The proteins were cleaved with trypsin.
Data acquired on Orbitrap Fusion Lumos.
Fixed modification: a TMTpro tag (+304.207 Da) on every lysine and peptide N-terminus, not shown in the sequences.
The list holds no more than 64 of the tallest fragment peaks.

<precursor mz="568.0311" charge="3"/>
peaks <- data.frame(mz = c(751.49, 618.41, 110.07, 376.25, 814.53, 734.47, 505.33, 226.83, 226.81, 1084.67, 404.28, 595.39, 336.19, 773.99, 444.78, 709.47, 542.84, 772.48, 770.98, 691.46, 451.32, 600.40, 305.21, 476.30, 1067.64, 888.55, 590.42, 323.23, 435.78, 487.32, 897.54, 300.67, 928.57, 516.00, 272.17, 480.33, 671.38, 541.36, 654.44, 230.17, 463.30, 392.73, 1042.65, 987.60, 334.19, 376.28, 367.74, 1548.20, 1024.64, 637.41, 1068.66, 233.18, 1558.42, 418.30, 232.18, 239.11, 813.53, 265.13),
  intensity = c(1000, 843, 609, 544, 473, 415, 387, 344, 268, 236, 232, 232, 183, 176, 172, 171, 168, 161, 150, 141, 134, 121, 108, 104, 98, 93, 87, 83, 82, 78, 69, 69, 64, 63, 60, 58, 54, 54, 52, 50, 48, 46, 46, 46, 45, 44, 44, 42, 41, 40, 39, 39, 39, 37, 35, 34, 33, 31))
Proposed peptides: {"VTIPVHPIIRPR": "almost certain, 99%"}
Chemical formula: C73[13C]7H137N21[15N]2O17
Monoisotopic mass: 1701.0738 Da
Precursor mass error: -1.4 ppm
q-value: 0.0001
Measured neutral mass: 1701.071 Da
Order not fixed by the main ion series: P4-V5, I9-R10, P11-R12
Annotation: 272.17 y2 | 541.36 y4 | 654.44 y5 | 751.49 y6 | 376.25 y6^2 | 888.55 y7 | 444.78 y7^2 | 1084.67 y9 | 542.84 y9^2 | 404.28 b1 | 505.33 b2 | 618.41 b3 | 814.53 b5 | 476.30 b6^2 | 637.41 y5-NH3 | 734.47 y6-NH3 | 367.74 y6-NH3^2 | 1067.64 y9-NH3 | 487.32 b2-H2O | 600.40 b3-H2O | 590.42 a3 | 334.19 internal-PVH | 480.33 internal-PIIR | 110.07 H immonium | 305.21 whole tag